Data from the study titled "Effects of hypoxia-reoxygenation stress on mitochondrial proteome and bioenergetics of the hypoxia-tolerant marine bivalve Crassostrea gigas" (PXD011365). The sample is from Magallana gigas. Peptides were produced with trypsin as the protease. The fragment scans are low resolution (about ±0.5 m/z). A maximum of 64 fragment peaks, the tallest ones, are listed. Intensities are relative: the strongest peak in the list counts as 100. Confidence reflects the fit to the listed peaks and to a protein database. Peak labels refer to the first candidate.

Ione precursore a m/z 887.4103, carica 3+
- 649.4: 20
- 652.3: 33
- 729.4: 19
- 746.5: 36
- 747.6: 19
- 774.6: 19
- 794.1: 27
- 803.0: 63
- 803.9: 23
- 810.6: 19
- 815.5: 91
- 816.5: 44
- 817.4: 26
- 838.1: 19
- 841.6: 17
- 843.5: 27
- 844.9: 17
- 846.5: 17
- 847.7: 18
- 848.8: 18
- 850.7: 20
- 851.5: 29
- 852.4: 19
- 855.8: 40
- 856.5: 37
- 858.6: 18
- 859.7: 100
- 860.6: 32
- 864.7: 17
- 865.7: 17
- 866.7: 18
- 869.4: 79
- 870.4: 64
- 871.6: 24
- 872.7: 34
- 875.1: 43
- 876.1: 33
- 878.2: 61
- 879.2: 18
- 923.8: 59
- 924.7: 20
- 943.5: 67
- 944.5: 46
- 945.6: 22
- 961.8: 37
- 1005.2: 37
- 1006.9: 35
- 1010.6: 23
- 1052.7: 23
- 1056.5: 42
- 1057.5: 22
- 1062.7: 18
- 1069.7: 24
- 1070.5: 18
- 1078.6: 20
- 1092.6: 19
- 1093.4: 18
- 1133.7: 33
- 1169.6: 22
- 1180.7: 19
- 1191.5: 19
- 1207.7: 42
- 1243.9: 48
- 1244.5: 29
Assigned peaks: {"b14(2+)": 859.7, "y6": 815.5, "y7": 943.5, "b13(2+)": 803.0, "b15(2+)": 923.8, "b20(2+)": 1243.9, "y7 isotope": 944.5, "y6 isotope": 816.5, "y8": 1056.5, "y19(2+)": 1207.7, "b16(2+)": 1005.2, "b12(2+)": 746.5, "y16(2+)": 1006.9, "y5": 652.3, "b18(2+)": 1133.7, "b17(2+)": 1069.7, "y9": 1169.6, "y8 isotope": 1057.5, "b5": 649.4, "b6-17": 729.4}
Best candidate: FVDMRPWDQSNDLLQYEQGYR
Probability correct: 0.99
Lower-ranked matches: n/a
PTMs: none; Molecular formula: C118H170N32O37S; Precursor mass error: -1.3 ppm; Intensity explained: 43%; Bonds covered: 10 of 20; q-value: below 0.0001; Observed mass: 2659.209 Da